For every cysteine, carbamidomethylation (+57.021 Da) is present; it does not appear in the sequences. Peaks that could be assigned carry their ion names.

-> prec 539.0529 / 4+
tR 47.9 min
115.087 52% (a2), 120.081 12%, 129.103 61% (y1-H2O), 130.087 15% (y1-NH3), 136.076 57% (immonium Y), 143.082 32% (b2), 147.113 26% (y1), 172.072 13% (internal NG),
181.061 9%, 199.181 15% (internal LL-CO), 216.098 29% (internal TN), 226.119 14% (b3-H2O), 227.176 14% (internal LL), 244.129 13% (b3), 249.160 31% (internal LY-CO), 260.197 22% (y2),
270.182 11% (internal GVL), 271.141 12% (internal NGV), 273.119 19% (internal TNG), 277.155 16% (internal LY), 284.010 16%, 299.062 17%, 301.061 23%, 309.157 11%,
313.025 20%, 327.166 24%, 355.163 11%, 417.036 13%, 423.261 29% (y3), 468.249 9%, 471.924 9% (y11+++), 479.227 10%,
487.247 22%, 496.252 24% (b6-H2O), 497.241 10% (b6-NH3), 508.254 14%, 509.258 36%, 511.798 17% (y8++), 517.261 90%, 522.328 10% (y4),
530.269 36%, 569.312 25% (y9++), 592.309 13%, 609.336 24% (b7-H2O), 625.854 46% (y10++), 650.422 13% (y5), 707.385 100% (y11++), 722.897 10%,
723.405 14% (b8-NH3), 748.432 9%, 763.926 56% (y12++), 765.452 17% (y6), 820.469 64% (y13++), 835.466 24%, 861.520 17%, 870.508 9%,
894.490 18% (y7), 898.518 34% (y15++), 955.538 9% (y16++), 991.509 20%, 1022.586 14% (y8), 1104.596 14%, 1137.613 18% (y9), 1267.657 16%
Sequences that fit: {"AATNGVLLYLDKEDKVYLK": "near certain"}
Calculated mass: 2152.1780 Da; Bond coverage: 16 of 18; Species: Homo sapiens; Precursor neutral mass: 2152.182 Da; Order not shown by the fragments: G5-V6

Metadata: Sample from Homo sapiens. The spectra were recorded with HCD fragmentation.